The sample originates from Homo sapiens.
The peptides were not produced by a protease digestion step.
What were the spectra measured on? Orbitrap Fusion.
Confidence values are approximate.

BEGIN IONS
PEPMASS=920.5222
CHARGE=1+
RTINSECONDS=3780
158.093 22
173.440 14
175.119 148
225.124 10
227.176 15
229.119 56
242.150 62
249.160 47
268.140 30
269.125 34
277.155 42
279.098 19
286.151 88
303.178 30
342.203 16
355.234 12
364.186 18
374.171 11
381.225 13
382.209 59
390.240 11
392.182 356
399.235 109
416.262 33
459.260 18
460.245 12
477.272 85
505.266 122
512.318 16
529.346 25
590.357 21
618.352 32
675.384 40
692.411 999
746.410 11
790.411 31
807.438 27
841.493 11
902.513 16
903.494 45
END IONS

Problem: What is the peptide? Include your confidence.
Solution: LDYILQR (90%)

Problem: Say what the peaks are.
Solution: 175.119 (y1 +R) | 303.178 (y2 +Q) | 416.262 (y3 +L) | 529.346 (y4 +I) | 692.411 (y5 +Y) | 807.438 (y6 +D) | 229.119 (b2 +LD) | 392.182 (b3 +Y) | 505.266 (b4 +I) | 618.352 (b5 +L) | 746.410 (b6 +Q) | 512.318 (y4-NH3) | 675.384 (y5-NH3) | 790.411 (y6-NH3) | 364.186 (a3) | 477.272 (a4) | 590.357 (a5) | 902.513 (precursor-H2O) | 903.494 (precursor-NH3) | 227.176 (internal IL) | 242.150 (internal LQ) | 249.160 (internal YI-CO) | 277.155 (internal YI) | 279.098 (internal DY) | 355.234 (internal ILQ) | 390.240 (internal YIL)

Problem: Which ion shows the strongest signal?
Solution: The peak at m/z 692.411 belongs to y5, i.e. the last 5 residues (YILQR), charge 1+.

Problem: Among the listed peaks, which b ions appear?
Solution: b2, b3, b4, b5 and b6.